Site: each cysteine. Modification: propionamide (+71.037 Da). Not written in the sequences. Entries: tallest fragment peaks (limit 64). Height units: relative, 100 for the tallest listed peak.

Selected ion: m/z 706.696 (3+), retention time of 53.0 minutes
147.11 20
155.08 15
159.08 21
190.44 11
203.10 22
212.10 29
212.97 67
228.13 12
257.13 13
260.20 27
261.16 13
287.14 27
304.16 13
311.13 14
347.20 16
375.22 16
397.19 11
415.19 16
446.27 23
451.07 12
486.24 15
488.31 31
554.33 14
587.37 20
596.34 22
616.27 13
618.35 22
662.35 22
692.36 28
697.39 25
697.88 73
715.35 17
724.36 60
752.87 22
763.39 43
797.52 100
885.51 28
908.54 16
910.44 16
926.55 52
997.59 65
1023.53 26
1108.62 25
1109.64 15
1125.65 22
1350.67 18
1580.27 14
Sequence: ASALATVGPPTELM(ox)TSEVTAR (99%)
Modified residues: oxidation on M14; Share of listed intensity explained: 30%; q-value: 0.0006; Protein match: Collagen alpha-1(XIV) chain (COL14A1, E1BA17); Residues: 355-375; Measured neutral mass: 2117.066 Da
What each peak is: b2 159.08 | b3-H2O 212.10 | y3 347.20 | y4 446.27 | b7-H2O 596.34 | y6 662.35 | y13-CH4SO^2+ 692.36 | y13-H2O^2+ 715.35 | y13^2+ 724.36 | y14^2+ 752.87 | y7 763.39 | y8 910.44 | y9 1023.53 | y12 1350.67
Likely interfering peptide: TGQQAEPLVIDLK, 2+, precursor 706.39. Ions: y1 147.11 | y2 260.20 | b3 287.14 | y3 375.22 | b4 415.19 | y4 488.31 | y5 587.37 | y7 797.52 | y8 926.55 | y9 997.59 | y10 1125.65

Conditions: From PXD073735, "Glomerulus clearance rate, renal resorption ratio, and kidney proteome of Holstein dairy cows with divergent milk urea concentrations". The sample is from Bos taurus. Experimental condition: strain: German Holstein; material: kidney cortex and medulla; medium: total mixed ration, 15% crude protein. Proteolytic enzyme: trypsin. Source instrument: Q Exactive HF.